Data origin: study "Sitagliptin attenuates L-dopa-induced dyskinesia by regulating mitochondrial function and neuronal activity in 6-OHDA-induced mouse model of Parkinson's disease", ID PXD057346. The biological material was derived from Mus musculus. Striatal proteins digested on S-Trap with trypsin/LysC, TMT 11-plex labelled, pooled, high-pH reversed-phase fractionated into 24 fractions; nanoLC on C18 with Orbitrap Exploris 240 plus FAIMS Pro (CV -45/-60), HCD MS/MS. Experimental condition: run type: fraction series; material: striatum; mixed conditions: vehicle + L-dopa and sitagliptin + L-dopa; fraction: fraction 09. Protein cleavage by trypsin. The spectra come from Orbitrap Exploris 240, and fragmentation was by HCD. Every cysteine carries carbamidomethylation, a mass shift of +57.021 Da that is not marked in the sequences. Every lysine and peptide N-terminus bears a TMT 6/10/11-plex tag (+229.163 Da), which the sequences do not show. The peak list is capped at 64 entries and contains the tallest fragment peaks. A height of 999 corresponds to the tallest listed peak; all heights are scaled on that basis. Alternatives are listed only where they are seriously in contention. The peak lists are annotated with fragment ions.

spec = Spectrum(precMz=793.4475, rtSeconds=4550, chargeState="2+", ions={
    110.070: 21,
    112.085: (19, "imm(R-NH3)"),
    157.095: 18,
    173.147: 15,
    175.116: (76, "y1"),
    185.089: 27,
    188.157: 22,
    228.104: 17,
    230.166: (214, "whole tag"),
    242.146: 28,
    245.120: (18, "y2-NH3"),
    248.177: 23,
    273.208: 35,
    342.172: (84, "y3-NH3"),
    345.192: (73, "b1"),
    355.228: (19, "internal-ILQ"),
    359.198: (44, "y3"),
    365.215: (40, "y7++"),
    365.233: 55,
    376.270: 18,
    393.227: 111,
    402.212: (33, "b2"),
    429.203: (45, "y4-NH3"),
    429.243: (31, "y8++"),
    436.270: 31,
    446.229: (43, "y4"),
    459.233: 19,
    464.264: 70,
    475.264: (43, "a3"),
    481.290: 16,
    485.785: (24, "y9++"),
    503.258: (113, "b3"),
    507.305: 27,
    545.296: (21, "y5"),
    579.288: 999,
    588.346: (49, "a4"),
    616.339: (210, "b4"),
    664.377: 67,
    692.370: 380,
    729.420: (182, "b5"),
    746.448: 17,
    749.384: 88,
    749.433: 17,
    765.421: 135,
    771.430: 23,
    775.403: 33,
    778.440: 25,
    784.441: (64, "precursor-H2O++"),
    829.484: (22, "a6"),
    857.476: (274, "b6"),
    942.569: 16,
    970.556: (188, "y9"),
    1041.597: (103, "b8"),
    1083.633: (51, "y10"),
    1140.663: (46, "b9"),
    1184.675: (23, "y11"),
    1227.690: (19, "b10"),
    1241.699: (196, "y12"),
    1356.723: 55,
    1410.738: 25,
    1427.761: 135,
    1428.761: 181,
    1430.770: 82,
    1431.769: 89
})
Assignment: N(+0.98)GTILQLAVSPSR
Confidence: 99%
Precursor error: -14.7 ppm
Explained intensity: 45%
Source protein: Engulfment and cell motility protein 2 (Elmo2, Q8BHL5)
Observed mass: 1584.880 Da